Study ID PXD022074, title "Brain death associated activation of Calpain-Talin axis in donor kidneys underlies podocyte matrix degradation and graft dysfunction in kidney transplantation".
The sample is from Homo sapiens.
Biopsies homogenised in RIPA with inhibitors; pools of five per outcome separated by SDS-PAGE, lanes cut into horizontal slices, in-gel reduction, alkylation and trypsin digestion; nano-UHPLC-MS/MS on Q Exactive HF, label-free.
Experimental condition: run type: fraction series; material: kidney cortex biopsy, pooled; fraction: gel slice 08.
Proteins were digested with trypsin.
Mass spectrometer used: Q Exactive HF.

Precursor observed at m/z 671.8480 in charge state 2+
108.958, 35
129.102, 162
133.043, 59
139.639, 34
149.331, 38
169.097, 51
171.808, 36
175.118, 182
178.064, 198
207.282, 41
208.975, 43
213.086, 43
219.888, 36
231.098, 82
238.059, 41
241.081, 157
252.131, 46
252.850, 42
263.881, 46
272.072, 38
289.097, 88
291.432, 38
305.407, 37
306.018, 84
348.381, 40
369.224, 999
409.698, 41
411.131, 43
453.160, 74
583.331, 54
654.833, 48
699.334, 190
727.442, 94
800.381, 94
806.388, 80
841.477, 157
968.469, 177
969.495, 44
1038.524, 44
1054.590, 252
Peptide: C(+57.02)QGGVNPVREVK (prob. 90%)
Elemental formula: C55H95N19O18S
Intensity explained: 26%
Cleavages seen: 4 of 11
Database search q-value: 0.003
From protein: Sortilin (SORT1, Q99523)
Neutral mass: 1341.681 Da
Order taken from the database: C1-Q2, G3-V5, P7-R9, E10-K12
Annotation: 129.102 [y1-H2O+], 133.043 [a1+], 272.072 [b2-NH3+], 289.097 [b2+], 583.331 [y11-NH3++], 727.442 [y6+], 841.477 [y7+], 968.469 [b9+], 1054.590 [y10+]